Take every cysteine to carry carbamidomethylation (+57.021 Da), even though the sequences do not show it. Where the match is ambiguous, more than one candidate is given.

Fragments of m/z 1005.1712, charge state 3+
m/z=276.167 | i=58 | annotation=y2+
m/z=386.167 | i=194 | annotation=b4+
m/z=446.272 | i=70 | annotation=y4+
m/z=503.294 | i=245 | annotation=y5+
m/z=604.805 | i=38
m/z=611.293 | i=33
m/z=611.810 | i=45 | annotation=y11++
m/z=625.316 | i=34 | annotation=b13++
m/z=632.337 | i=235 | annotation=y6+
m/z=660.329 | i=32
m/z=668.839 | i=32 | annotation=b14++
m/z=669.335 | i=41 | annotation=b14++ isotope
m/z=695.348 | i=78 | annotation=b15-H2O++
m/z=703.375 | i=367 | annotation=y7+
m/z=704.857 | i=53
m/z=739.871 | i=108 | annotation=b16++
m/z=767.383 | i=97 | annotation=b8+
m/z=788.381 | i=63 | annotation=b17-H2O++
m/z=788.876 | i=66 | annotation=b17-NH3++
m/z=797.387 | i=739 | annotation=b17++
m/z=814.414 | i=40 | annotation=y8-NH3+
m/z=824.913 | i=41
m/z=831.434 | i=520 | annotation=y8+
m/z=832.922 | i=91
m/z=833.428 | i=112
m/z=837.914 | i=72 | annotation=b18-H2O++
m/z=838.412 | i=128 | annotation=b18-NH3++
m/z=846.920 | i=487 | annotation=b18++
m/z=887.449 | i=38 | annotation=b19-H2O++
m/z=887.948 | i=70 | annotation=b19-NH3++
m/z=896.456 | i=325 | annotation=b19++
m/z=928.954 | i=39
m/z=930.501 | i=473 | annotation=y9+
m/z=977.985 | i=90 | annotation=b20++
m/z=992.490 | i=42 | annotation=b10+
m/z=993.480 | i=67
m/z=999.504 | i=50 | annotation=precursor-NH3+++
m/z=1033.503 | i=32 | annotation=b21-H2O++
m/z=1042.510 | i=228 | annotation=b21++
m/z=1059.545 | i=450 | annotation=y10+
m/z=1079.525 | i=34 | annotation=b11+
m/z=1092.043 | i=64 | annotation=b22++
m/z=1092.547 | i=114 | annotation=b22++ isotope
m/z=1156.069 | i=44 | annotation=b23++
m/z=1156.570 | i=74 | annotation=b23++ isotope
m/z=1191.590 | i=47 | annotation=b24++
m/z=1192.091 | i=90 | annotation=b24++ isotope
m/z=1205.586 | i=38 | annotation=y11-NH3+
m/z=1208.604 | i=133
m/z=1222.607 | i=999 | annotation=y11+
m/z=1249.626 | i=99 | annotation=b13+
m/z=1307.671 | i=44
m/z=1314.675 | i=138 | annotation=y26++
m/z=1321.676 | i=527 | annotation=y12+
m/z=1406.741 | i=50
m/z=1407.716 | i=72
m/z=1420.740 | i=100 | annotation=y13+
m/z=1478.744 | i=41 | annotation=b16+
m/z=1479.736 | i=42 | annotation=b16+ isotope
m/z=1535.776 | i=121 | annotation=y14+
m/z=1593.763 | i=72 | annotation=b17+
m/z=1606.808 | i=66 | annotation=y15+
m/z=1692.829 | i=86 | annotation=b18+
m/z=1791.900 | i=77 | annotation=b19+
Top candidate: VGNDPGARPQSGLSAADVVYEVQAEGGITR - 99%
PTMs: none; Elemental formula: C127H205N39O46; Precursor error: +0.6 ppm; Intensity explained: 91%; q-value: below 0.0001; Protein match: Putative lipoprotein YerB (yerB, A0A0D8FX20); Protein positions: 100-129; Organism: Ferrimicrobium acidiphilum; Measured neutral mass: 3012.492 Da; Order not shown by the fragments: V1-D4, P5-R8, P9-Q10, G12-L13, G27-I28, T29-R30

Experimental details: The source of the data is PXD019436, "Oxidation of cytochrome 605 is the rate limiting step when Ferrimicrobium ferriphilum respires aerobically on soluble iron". Derived from Ferrimicrobium acidiphilum DSM 19497. Experimental condition: strain: DSM 19497; material: cells. The peptides result from digestion with trypsin. Fragmentation by HCD; spectra measured on Orbitrap Fusion.